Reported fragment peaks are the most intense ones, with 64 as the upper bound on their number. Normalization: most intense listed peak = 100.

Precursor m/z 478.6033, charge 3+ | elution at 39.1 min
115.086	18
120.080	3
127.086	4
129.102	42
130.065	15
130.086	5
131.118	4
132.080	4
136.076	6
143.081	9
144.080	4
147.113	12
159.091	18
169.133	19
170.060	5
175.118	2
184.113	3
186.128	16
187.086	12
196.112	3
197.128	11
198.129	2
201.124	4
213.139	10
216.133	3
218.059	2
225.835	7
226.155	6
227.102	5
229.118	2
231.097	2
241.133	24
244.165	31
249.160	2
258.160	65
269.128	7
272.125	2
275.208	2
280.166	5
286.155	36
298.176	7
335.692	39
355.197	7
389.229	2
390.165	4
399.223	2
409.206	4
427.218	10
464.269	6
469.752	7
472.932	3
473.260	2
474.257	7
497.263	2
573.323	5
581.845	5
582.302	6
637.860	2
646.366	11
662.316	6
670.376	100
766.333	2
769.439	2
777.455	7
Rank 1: (+43.01)-VEASKVPEYIKK
Conf.: uncertain
Measured neutral mass: 1432.788 Da
Fragment annotation: 147.113 (y1 +K), 275.208 (y2 +K), 777.455 (y6), 389.229 (y6²⁺), 581.845 (y10²⁺), 646.366 (y11²⁺ +E), 143.081 (b1 +(+43.01)-V), 272.125 (b2 +E), 129.102 (y1-H2O), 130.086 (y1-NH3), 115.086 (a1), 472.932 (precursor-NH3³⁺), 136.076 (immonium Y)

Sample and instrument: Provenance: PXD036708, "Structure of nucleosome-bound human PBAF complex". Sample organism: Homo sapiens. Peptides were produced with trypsin as the protease. Fragmentation by HCD; spectra measured on Q Exactive.